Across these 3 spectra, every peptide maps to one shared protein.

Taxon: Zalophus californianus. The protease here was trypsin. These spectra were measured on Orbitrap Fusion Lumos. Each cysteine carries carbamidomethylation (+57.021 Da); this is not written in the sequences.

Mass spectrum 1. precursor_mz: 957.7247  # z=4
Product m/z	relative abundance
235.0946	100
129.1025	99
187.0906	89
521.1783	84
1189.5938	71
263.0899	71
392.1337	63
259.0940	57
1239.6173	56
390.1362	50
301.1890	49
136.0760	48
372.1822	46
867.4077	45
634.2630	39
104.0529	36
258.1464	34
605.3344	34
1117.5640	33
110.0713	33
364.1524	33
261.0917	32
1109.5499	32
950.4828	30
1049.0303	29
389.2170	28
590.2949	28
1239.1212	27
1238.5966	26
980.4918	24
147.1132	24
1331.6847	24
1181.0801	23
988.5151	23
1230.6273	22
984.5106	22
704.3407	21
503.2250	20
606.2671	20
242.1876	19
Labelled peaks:
147.1132  y1+ +K
389.2170  y3+ +NQ
590.2949  y5+ +SN
704.3407  y6+ +N
867.4077  y7+ +Y
980.4918  y8+ +I
1109.5499  y9+ +E
984.5106  y16++
1049.0303  y17++ +E
1117.5640  y18++ +H
1189.5938  y20++ +GS
1239.1212  y21++ +V
263.0899  b2+ +MM
392.1337  b3+ +E
521.1783  b4+ +E
634.2630  b5+ +I
1238.5966  b10+
1239.6173  b21++
129.1025  y1-H2O+
258.1464  y2-NH3+
1181.0801  y20-NH3++
1230.6273  b21-H2O++
235.0946  a2+
606.2671  a5+
242.1876  int(IK)
259.0940  int(EE)
261.0917  int(ME)
364.1524  int(YEA)
372.1822  int(EEI)
390.1362  int(MEE)
503.2250  int(MEEI)
104.0529  imm. M
110.0713  imm. H
136.0760  imm. Y
Proposed peptides:
  MMEEIIKYEALVGSHESNIRFLQEIYNSNNQK [99%]

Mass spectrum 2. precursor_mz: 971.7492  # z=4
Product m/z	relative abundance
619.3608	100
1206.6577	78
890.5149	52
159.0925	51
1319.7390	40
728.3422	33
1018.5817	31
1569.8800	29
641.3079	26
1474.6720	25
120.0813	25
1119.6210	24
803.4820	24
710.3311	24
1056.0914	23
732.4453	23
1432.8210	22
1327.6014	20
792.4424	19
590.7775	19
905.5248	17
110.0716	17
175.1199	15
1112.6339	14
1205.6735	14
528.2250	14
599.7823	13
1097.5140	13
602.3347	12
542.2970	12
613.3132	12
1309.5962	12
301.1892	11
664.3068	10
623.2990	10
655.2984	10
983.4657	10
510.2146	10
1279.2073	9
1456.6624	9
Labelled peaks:
175.1199  y1+ +R
619.3608  y5+
732.4453  y6+ +I
803.4820  y7+ +A
890.5149  y8+ +S
1018.5817  y9+ +Q
1119.6210  y10+ +T
1206.6577  y11+ +S
1319.7390  y12+ +I
1432.8210  y13+ +L
1569.8800  y14+ +H
1056.0914  y19++
1112.6339  y20++ +L
1205.6735  y21++ +W
1279.2073  y22++ +F
528.2250  b5+
641.3079  b6+ +L
728.3422  b7+ +S
983.4657  b10+ +PTG
1097.5140  b11+ +N
599.7823  b12++ +T
1327.6014  b13+ +E
664.3068  b13++
1474.6720  b14+ +F
602.3347  y5-NH3+
510.2146  b5-H2O+
623.2990  b6-H2O+
710.3311  b7-H2O+
590.7775  b12-H2O++
1309.5962  b13-H2O+
655.2984  b13-H2O++
1456.6624  b14-H2O+
613.3132  a6+
110.0716  imm. H
120.0813  imm. F
159.0925  imm. W
Proposed peptides:
  EGFGHLSPTGNTEFWLGNEKIHLISTQSAIPYALR [99%]

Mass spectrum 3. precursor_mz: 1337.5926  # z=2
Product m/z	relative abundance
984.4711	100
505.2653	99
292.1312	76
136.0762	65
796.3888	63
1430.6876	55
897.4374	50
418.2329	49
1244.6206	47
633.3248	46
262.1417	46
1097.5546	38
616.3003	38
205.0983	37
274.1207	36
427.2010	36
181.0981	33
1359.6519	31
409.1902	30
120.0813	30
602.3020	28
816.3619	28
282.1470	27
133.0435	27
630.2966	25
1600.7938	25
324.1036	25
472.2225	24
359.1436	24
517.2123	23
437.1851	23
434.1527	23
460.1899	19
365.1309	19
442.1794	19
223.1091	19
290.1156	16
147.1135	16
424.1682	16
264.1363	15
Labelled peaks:
147.1135  y1+ +K
262.1417  y2+ +D
418.2329  y4+ +GV
505.2653  y5+ +S
633.3248  y6+ +Q
796.3888  y7+ +Y
897.4374  y8+ +T
984.4711  y9+ +S
1097.5546  y10+ +L
1244.6206  y11+ +F
1359.6519  y12+ +D
1430.6876  y13+ +A
1600.7938  y15+ +GI
205.0983  b2+ +FG
292.1312  b3+ +S
616.3003  y6-NH3+
274.1207  b3-H2O+
437.1851  b4-H2O+
264.1363  a3+
324.1036  int(YC)
359.1436  int(CPT)
460.1899  int(CPTT)
517.2123  int(PTTCG)
630.2966  int(PTTCGI)
120.0813  imm. F
133.0435  imm. C(cam)
136.0762  imm. Y
Proposed peptides:
  FGSYCPTTCGIADFLSTYQSGVDK [99%]

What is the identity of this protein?
Fibrinogen gamma chain (FGG, A0A6J2DFB1).

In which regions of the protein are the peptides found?
FGSYCPTTCGIADFLSTYQSGVDK (41-64), MMEEIIKYEALVGSHESNIRFLQEIYNSNNQK (115-146), EGFGHLSPTGNTEFWLGNEKIHLISTQSAIPYALR (239-273).

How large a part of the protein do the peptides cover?
20% coverage, from 91 of 445 residues.